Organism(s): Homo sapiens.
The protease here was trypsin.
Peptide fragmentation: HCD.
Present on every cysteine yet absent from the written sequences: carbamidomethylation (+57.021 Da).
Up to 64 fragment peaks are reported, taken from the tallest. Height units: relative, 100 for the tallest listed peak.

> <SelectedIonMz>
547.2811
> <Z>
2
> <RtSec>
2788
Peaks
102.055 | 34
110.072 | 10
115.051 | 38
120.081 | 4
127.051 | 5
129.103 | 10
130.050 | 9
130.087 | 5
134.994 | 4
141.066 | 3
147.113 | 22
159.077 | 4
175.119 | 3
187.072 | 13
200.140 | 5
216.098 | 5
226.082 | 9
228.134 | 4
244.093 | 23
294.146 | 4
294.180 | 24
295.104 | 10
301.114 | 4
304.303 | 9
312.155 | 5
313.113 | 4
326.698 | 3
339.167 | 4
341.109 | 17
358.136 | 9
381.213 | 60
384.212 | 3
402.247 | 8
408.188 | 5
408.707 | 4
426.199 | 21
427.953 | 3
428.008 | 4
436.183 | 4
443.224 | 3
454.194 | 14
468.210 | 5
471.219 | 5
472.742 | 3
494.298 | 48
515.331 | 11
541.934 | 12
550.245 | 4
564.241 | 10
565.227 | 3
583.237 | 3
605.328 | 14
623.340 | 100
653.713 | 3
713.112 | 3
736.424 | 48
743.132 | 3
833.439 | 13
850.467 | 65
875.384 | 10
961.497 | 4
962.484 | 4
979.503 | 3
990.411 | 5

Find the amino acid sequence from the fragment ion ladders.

A precursor at m/z 547.2811 with charge 2+ means a neutral mass of 1092.548 Da.

Stepping through the y ions from the C-terminus, beginning from water plus a proton (19.018):
y1 147.113: +128.095 = K
y2 294.180: +147.067 = F
y3 381.213: +87.033 = S
y4 494.298: +113.085 = L/I
y5 623.340: +129.042 = E
y6 736.424: +113.084 = L/I
y7 850.467: +114.043 = N
y8 979.503: +129.036 = E
Beyond the last y ion, up to the whole peptide (MH+): 114.05 = a gap consistent with N, or G + G

Starting from a proton (1.007), the b series reads from the N-terminus:
b? 115.051: +114.044 = a gap consistent with N, or G + G
b? 244.093: +129.042 = E
b? 358.136: +114.043 = N
b? 471.219: +113.083 = L/I

Combined: [gap 114.044]ENLELSFK. These steps give only the mass of each gap. L stands for leucine or isoleucine, which have the same mass.

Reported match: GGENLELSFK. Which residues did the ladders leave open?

GG weighs 114.043, for the gap of 114.044.
The whole peptide comes to 1092.545 Da, against 1092.548 measured.

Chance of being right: 99%
Fragment ions: 147.113: y1; 294.180: y2; 381.213: y3; 494.298: y4; 623.340: y5; 736.424: y6; 850.467: y7; 979.503: y8; 115.051: b2; 244.093: b3; 358.136: b4; 471.219: b5; 129.103: y1-H2O; 130.087: y1-NH3; 605.328: y5-H2O; 833.439: y7-NH3; 961.497: y8-H2O; 962.484: y8-NH3; 226.082: b3-H2O; 341.109: b4-NH3; 454.194: b5-NH3; 583.237: b6-NH3; 216.098: a3; 443.224: a5; 159.077: int(GE-CO); 187.072: int(GE); 200.140: int(NL-CO); 228.134: int(NL); 301.114: int(GEN); 102.055: imm E; 120.081: imm F